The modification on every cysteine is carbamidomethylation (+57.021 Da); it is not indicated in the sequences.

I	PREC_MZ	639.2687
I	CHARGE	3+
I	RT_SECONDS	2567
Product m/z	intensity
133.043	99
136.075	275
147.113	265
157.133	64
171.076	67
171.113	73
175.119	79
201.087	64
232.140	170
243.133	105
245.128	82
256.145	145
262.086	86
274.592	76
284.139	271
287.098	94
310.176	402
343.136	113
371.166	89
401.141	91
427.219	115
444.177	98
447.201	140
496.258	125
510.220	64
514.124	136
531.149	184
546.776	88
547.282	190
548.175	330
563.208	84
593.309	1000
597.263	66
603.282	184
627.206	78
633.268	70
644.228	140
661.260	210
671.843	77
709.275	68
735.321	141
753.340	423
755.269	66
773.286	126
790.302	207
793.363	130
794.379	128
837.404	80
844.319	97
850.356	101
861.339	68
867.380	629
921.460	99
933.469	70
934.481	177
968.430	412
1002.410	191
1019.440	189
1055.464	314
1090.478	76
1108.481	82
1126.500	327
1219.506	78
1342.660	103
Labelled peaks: 133.043 [imm. C(cam)]; 136.075 [imm. Y]; 147.113 [y1]; 201.087 [internal EA]; 243.133 [internal LE]; 256.145 [internal PW-CO]; 262.086 [internal NM[+15.9949]]; 284.139 [internal PW]; 287.098 [b3]; 310.176 [y2]; 401.141 [b4]; 447.201 [internal PWY]; 496.258 [y3]; 531.149 [b5-NH3]; 548.175 [b5]; 593.309 [y4]; 597.263 [b6-CH4SO]; 633.268 [p-H2O^3+]; 644.228 [b6-NH3]; 661.260 [b6]; 753.340 [y5]; 773.286 [b7-NH3]; 790.302 [b7]; 844.319 [b8-NH3]; 850.356 [y6-NH3]; 861.339 [b8]; 867.380 [y6]; 968.430 [y7]; 1055.464 [y8]; 1108.481 [y9-H2O]; 1126.500 [y9]
First choice: NGDNM[+15.9949]LEASTNCPWYK
Conf.: 99%
Elemental formula: C80H118N22O29S2
Theoretical neutral mass: 1914.7876 Da
Precursor mass error: -1.8 ppm
Cleavages seen: 13 of 15
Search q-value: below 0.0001
Protein: Elongation factor 1-alpha (TEF, Q09069)
Protein positions: 196-211
Order taken from the database: N1-D3

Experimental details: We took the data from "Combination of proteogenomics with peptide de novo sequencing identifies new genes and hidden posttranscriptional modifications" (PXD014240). The analysed material came from Sordaria macrospora. Conditions of this sample: strain: R19027 (wild type); genotype: wild type; genome: PRJNA391581; material: mycelium; time: 7 days; medium: BMM liquid medium; method: trypsin digestion, pH 8. The digesting enzyme was trypsin.